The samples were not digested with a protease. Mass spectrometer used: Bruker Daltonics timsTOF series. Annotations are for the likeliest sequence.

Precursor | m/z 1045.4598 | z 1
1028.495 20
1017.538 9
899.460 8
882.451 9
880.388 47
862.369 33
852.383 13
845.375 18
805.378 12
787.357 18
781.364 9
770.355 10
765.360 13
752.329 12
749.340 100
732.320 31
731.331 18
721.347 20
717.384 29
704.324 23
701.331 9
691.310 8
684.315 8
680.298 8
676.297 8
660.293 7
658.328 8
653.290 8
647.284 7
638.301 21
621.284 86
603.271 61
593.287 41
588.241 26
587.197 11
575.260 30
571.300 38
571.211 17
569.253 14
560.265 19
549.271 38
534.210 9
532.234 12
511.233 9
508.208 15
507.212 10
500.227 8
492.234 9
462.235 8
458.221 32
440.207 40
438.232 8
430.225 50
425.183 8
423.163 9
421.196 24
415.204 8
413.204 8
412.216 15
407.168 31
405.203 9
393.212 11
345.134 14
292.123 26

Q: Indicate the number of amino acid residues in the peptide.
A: The peptide has 9 residues.

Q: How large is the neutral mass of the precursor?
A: It comes to 1044.453 Da, via (m/z − 1.00728) × 1.

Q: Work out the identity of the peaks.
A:
internal YQ 292.123
b4 345.134
y3-H2O 407.168
internal YQM 423.163
y3 425.183
a5 430.225
b5-H2O 440.207
b5 458.221
internal GLYQ 462.235
y4-NH3 571.211
y4 588.241
a6 593.287
b6-H2O 603.271
b6 621.284
y5-NH3 684.315
y5 701.331
a7 721.347
b7-H2O 731.331
b7-NH3 732.320
b7 749.340
y7 845.375
a8 852.383
b8-H2O 862.369
b8 880.388

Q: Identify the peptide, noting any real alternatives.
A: EASGLYQMF [0.99]

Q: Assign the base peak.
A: The ion at m/z 749.340 is b7, corresponding to the first 7 residues (EASGLYQ), charge 1+.

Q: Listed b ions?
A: b4, b5, b6, b7 and b8.

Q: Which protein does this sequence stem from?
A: FAD-dependent oxidoreductase domain-containing protein 2 (FOXRED2, Q8IWF2), residues 442 to 450.

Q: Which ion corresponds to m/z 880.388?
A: The signal at m/z 880.388 corresponds to b8, namely the first 8 residues (EASGLYQM), charge 1+.